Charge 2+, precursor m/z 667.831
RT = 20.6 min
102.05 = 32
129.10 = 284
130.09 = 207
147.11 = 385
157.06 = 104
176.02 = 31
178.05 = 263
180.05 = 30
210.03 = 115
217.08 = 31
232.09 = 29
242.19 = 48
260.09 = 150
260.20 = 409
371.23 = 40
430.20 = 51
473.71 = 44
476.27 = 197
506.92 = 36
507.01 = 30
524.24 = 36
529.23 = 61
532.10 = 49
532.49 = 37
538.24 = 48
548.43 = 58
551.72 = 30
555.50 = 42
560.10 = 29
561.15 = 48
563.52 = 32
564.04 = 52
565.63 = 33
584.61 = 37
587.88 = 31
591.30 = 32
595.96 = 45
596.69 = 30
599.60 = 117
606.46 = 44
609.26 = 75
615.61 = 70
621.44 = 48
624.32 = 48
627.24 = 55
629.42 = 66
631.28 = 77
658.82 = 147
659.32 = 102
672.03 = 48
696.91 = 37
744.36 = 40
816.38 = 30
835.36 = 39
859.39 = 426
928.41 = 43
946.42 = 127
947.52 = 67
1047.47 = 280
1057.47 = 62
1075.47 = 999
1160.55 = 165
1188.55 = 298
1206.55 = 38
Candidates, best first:
  SD[Carbamidomethyl]QSRLDSELK (55%)
  [Carbamidomethyl]-SDQSRLDSELK (20%)
  none of these (25%)
The site of the modification is ambiguous.
Observed mass: 1333.647 Da
Labelled peaks for the first candidate: y1 = 147.11, y2 = 260.20, y4 = 476.27, y5 = 591.30, y8 = 947.52, y10^2 = 624.32, b2 = 260.09, b5 = 631.28, b6 = 744.36, b7 = 859.39, b7^2 = 430.20, b8 = 946.42, b8^2 = 473.71, b9 = 1075.47, b9^2 = 538.24, b10 = 1188.55, y1-H2O = 129.10, y1-NH3 = 130.09, y2-H2O = 242.19, y3-H2O = 371.23, b8-H2O = 928.41, b9-H2O^2 = 529.23, a2 = 232.09, a9 = 1047.47, a10 = 1160.55, p-H2O^2 = 658.82, p-NH3^2 = 659.32, internal SE = 217.08, E immonium = 102.05

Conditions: Species sampled: Mus musculus. Sample conditions: material: keratinocytes; genotype: Cre-inducible TurboID-MAP3K1 transgenic. The digestion used trypsin. Mass spectrometer: Orbitrap Eclipse. Fragmentation method: HCD.